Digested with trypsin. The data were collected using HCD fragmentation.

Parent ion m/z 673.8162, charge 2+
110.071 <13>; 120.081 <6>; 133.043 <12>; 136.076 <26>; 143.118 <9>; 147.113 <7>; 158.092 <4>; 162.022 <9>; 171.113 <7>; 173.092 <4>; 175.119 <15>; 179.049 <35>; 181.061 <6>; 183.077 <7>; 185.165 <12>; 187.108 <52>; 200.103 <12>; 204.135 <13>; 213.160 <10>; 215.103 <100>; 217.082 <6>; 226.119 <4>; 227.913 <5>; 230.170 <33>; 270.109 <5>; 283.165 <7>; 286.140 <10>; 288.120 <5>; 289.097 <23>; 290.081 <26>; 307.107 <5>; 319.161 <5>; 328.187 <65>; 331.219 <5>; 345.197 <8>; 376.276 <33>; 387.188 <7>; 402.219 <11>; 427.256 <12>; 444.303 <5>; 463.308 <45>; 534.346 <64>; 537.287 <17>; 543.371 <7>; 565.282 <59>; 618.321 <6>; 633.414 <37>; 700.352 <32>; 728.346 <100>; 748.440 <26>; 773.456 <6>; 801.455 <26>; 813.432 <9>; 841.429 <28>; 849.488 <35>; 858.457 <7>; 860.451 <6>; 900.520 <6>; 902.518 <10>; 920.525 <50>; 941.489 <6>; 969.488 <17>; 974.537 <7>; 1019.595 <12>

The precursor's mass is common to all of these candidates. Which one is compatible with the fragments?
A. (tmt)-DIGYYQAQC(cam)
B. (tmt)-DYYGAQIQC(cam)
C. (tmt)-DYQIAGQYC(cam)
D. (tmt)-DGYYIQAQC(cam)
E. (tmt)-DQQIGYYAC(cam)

D, which is (tmt)-DGYYIQAQC(cam). Count of matched b and y ions: 5 for A, 4 for B, 2 for C, 8 for D and 2 for E.

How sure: 99%
Annotated peaks:
m/z 133.043: immonium C(cam)
m/z 136.076: immonium Y
m/z 179.049: y1
m/z 230.170: whole tag
m/z 289.097: y2-H2O
m/z 290.081: y2-NH3
m/z 307.107: y2
m/z 345.197: b1
m/z 402.219: b2
m/z 537.287: a3
m/z 565.282: b3
m/z 700.352: a4
m/z 728.346: b4
m/z 813.432: a5
m/z 841.429: b5
m/z 941.489: a6
m/z 969.488: b6